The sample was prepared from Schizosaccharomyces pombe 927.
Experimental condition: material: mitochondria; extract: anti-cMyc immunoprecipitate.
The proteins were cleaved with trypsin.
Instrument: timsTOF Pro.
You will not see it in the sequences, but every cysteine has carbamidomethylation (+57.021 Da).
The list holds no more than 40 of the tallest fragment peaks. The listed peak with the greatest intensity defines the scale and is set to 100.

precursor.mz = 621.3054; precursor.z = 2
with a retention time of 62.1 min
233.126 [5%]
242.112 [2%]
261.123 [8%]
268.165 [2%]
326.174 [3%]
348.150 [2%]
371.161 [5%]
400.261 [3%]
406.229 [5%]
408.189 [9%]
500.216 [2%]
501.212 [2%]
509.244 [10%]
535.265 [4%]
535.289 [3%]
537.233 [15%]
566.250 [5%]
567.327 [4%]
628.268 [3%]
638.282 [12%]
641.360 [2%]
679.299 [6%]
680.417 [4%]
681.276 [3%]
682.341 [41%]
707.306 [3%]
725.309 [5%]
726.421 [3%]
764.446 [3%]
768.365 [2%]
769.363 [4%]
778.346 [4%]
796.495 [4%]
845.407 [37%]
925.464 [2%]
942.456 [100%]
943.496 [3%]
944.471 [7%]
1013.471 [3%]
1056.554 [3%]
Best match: GEIPYFETSAK - very high, 99%
PTMs: none | Chemical formula: C57H84N12O19 | Mass error: -1.1 ppm | Matched intensity: 70% | Bonds covered: 5 of 10 | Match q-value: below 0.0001 | Source protein: Ypt/Rab-type GTPase ypt7 (ypt7, O94655) | Protein's organism: Schizosaccharomyces pombe | Measured neutral mass: 1240.596 Da
Assigned peaks: [(406.229, "y4+"), (535.265, "y5+"), (682.341, "y6+"), (845.407, "y7+"), (942.456, "y8+"), (233.126, "int(PY-CO)"), (261.123, "int(PY)"), (408.189, "int(PYF)"), (537.233, "int(PYFE)"), (638.282, "int(PYFET)"), (725.309, "int(PYFETS)")]